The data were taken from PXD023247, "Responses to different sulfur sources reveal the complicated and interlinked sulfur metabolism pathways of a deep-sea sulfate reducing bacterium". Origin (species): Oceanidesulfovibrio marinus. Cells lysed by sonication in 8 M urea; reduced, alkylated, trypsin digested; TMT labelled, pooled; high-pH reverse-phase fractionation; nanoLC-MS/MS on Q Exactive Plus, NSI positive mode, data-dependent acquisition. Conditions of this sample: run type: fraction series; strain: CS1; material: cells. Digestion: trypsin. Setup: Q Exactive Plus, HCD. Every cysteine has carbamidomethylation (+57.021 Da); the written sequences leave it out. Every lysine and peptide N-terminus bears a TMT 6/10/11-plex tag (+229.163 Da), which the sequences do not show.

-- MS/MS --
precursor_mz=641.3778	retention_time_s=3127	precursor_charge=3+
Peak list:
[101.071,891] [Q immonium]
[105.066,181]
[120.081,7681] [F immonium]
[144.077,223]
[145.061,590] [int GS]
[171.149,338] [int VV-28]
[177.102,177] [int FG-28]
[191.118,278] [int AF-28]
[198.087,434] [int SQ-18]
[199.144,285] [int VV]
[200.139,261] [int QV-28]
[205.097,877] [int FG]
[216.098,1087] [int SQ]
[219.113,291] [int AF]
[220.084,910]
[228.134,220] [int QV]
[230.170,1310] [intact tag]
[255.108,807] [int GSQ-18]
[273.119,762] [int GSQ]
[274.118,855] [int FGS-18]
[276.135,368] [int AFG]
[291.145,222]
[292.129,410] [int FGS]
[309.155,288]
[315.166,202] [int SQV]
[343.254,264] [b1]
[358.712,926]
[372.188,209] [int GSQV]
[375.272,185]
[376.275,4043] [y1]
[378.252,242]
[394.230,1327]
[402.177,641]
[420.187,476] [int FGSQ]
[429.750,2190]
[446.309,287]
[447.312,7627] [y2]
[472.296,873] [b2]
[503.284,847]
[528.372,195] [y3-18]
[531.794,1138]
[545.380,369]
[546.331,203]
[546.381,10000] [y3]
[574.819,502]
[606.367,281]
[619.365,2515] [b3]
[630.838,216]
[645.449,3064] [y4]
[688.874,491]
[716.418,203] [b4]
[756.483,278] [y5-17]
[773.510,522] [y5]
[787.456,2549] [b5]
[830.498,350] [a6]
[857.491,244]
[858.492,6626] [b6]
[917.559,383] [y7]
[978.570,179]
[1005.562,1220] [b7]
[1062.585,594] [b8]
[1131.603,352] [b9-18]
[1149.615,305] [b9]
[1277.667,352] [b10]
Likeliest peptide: LEFPAAFGSQVVAK
Est. probability: 99%
Modified residues: only the fixed ones | Monoisotopic mass: 1921.1079 Da | Error: +1.9 ppm | Cleavages seen: 13 of 13 | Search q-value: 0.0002 | Measured neutral mass: 1921.112 Da